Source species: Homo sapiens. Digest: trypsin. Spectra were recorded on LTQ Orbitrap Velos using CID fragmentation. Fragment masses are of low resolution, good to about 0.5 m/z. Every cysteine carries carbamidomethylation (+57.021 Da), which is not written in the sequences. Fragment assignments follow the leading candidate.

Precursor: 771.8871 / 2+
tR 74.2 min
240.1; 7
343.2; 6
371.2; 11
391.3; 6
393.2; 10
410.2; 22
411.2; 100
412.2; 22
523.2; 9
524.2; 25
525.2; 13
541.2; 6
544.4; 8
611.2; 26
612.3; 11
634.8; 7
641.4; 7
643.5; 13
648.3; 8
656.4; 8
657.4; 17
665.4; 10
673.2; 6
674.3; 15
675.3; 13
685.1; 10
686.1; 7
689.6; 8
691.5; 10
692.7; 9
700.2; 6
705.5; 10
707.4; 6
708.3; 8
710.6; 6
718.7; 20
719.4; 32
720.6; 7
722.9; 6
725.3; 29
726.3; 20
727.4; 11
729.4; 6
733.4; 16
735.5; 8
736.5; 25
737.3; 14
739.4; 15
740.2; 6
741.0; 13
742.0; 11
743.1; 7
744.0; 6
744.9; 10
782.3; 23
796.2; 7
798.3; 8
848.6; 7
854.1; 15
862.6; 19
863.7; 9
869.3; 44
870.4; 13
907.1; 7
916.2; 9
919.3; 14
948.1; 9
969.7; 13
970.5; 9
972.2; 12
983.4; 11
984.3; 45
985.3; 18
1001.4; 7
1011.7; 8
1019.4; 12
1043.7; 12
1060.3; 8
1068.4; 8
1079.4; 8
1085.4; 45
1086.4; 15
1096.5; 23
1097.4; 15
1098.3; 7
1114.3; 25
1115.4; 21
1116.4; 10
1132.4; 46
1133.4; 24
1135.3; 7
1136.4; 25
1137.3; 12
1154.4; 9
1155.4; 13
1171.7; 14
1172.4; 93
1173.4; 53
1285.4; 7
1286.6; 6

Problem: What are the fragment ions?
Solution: 411.2 [y3], 524.2 [y4], 611.2 [y5], 725.3 [y6], 782.3 [y7], 869.3 [y8], 984.3 [y9], 1085.4 [y10], 1172.4 [y11], 1285.4 [y12], 643.5 [y12^2], 371.2 [b4], 674.3 [b7], 1019.4 [b11], 1132.4 [b12], 1068.4 [y10-17], 1154.4 [y11-18], 1155.4 [y11-17], 240.1 [b3-18], 541.2 [b6-18], 656.4 [b7-18], 1001.4 [b11-18], 343.2 [a4], 412.2 [y3 isotope], 612.3 [y5 isotope], 870.4 [y8 isotope], 985.3 [y9 isotope], 1086.4 [y10 isotope], 1133.4 [b12 isotope], 1173.4 [y11 isotope], 1286.6 [y12 isotope]

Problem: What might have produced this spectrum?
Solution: GSLISTDSGNSLPER[+10.0083] (0.99)

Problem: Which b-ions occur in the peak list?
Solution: b4, b7, b11 and b12.

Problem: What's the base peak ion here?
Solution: m/z 411.2, ion y3, the last 3 residues (PER), charge 1+.